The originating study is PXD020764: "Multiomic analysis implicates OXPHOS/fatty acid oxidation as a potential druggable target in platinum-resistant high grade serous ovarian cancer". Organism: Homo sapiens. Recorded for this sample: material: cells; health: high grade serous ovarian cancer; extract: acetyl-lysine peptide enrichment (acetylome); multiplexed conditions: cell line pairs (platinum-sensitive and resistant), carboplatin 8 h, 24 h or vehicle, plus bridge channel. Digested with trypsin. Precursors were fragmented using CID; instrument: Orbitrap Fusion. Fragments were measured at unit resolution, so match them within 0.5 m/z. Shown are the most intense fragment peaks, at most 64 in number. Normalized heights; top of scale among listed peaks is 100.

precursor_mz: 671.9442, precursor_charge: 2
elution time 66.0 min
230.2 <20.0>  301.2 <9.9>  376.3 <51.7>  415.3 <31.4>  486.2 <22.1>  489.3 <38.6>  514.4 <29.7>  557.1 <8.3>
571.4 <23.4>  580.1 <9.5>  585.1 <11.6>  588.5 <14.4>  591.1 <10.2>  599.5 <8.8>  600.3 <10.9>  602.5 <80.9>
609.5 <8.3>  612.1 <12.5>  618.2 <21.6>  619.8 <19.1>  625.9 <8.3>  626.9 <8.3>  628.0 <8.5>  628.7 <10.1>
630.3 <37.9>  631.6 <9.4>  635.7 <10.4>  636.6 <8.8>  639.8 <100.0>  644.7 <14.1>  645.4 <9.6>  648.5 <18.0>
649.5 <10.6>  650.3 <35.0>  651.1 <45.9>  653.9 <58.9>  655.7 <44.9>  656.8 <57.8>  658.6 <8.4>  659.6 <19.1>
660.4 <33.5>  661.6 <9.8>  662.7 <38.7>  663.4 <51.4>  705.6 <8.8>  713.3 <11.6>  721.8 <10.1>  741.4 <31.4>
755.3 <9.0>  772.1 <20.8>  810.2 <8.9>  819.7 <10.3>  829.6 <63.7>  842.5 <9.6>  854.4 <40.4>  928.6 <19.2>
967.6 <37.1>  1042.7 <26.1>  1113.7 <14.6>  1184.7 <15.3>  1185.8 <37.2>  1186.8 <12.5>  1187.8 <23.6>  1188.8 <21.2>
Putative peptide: [TMT6plex]-ANVGK[Acetyl]LLK[TMT6plex] 0.99
Mods: a TMT 6/10/11-plex tag on the N-terminus, acetylation on K5 and a TMT 6/10/11-plex tag on K8; Formula: C56[13C]8H113N13[15N]2O15; Monoisotopic mass: 1341.8750 Da; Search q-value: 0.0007; Species: Homo sapiens; Neutral mass: 1341.874 Da
Peak annotations:
230.2 <20.0>[?]  301.2 <9.9>[b1]  376.3 <51.7>[y1]  415.3 <31.4>[b2]  486.2 <22.1>[?]  489.3 <38.6>[y2]  514.4 <29.7>[b3]  557.1 <8.3>[?]
571.4 <23.4>[b4]  580.1 <9.5>[?]  585.1 <11.6>[?]  588.5 <14.4>[?]  591.1 <10.2>[?]  599.5 <8.8>[?]  600.3 <10.9>[?]  602.5 <80.9>[y3]
609.5 <8.3>[?]  612.1 <12.5>[?]  618.2 <21.6>[?]  619.8 <19.1>[?]  625.9 <8.3>[?]  626.9 <8.3>[?]  628.0 <8.5>[?]  628.7 <10.1>[?]
630.3 <37.9>[?]  631.6 <9.4>[?]  635.7 <10.4>[?]  636.6 <8.8>[?]  639.8 <100.0>[?]  644.7 <14.1>[?]  645.4 <9.6>[?]  648.5 <18.0>[?]
649.5 <10.6>[?]  650.3 <35.0>[?]  651.1 <45.9>[?]  653.9 <58.9>[?]  655.7 <44.9>[?]  656.8 <57.8>[?]  658.6 <8.4>[?]  659.6 <19.1>[?]
660.4 <33.5>[?]  661.6 <9.8>[?]  662.7 <38.7>[parent-H2O 2+]  663.4 <51.4>[?]  705.6 <8.8>[?]  713.3 <11.6>[?]  721.8 <10.1>[?]  741.4 <31.4>[b5]
755.3 <9.0>[?]  772.1 <20.8>[?]  810.2 <8.9>[?]  819.7 <10.3>[?]  829.6 <63.7>[y5]  842.5 <9.6>[?]  854.4 <40.4>[b6]  928.6 <19.2>[y6]
967.6 <37.1>[b7]  1042.7 <26.1>[y7]  1113.7 <14.6>[?]  1184.7 <15.3>[?]  1185.8 <37.2>[?]  1186.8 <12.5>[?]  1187.8 <23.6>[?]  1188.8 <21.2>[?]